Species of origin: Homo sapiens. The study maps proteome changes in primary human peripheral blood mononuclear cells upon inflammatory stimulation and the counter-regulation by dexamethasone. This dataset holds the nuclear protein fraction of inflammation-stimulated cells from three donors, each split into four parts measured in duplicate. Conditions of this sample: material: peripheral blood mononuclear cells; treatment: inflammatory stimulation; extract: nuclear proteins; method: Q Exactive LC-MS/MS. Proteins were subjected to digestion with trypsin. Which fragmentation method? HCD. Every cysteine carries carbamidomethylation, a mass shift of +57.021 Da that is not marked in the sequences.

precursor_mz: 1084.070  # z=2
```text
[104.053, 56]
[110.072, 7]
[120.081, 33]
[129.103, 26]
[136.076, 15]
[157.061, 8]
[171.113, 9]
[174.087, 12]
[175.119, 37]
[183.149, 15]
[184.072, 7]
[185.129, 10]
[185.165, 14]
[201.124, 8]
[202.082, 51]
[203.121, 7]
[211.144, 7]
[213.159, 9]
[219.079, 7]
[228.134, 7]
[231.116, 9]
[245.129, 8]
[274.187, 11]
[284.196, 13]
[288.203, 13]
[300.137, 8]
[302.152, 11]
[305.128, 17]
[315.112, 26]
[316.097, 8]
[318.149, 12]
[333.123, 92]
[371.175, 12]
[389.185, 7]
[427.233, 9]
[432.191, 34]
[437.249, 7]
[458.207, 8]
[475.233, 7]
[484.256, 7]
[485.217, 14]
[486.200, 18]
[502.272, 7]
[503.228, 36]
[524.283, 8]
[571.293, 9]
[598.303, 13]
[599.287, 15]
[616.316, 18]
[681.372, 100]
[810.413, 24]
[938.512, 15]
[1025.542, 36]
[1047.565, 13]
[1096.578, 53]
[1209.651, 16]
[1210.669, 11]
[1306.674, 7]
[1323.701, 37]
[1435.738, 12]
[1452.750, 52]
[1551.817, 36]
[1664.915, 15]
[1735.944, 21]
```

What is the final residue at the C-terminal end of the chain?
R, that is, arginine.

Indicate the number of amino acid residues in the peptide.
19 residues in total.

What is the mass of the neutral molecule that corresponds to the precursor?
2166.125 Da, which is the difference m/z − 1.00728 multiplied by 2.

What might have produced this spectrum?
NSMVALVENLASKEPFYVR [99%]

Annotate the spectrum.
mz,ion
104.053,imm(M)
120.081,imm(F)
136.076,imm(Y)
171.113,int(VA)
174.087,a2+
175.119,y1+
184.072,b2-H2O+
185.129,int(AL)
185.165,int(LV-CO)
202.082,b2+
203.121,int(MV-CO)
213.159,int(LV)
219.079,int(SM)
228.134,int(NL)
231.116,int(MV)
245.129,int(PF)
274.187,y2+
284.196,int(VAL)
300.137,int(SMV-H2O)
302.152,int(MVA)
305.128,a3+
315.112,b3-H2O+
316.097,b3-NH3+
318.149,int(SMV)
333.123,b3+
389.185,int(SMVA)
432.191,b4+
437.249,y3+
475.233,a5+
485.217,b5-H2O+
486.200,b5-NH3+
503.228,b5+
598.303,b6-H2O+
599.287,b6-NH3+
616.316,b6+
681.372,y5+
810.413,y6+
938.512,y7+
1025.542,y8+
1096.578,y9+
1306.674,y11-NH3+
1323.701,y11+
1452.750,y12+
1551.817,y13+
1664.915,y14+
1735.944,y15+

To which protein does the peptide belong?
Unconventional myosin-Ig (MYO1G, B0I1T2), residues 582 to 600.

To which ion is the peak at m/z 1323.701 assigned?
At m/z 1323.701 the ion is y11+, which denotes the last 11 residues (NLASKEPFYVR), charge 1+.

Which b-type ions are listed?
b2, b3, b4, b5 and b6.

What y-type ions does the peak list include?
y1, y2, y3, y5, y6, y7, y8, y9, y11, y12, y13, y14 and y15.